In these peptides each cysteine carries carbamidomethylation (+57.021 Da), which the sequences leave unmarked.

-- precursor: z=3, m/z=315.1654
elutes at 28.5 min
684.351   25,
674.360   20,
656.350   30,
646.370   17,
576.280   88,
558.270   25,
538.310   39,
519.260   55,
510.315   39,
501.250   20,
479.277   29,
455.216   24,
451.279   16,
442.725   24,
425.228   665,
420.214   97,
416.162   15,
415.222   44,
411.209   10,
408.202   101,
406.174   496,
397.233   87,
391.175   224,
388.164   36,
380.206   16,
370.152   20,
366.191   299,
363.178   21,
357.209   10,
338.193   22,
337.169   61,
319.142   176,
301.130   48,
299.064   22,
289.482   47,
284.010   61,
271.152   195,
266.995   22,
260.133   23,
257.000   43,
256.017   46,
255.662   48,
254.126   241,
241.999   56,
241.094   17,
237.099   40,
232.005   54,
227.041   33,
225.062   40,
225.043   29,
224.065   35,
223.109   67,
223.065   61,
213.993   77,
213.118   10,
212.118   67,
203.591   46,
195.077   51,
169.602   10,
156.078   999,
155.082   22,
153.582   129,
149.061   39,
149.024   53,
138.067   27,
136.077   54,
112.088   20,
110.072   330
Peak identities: 156.078 y1 +H, 319.142 y2 +Y, 406.174 y3 +S, 203.591 y3++, 519.260 y4 +L, 260.133 y4++, 576.280 y5 +G, 337.169 y6++ +P, 415.222 y7++ +R, 271.152 b2 +NR, 425.228 b4 +PG, 213.118 b4++, 538.310 b5 +L, 138.067 y1-H2O, 301.130 y2-H2O, 388.164 y3-H2O, 501.250 y4-H2O, 558.270 y5-H2O, 254.126 b2-NH3, 408.202 b4-NH3, 397.233 a4, 510.315 a5, 155.082 PG internal, 110.072 H immonium, 112.088 R-NH3 immonium
Leading candidate: NRPGLSYH
ID confidence: high
Modifications: none
Molecular formula: C41H62N14O12
Calculated mass: 942.4672 Da
Precursor error: +7.6 ppm
Matched intensity: 65%
Cleavages seen: 7 of 7
Stretches of unproven order: none

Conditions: Organism(s): Homo sapiens. MS2 fragmentation method: HCD.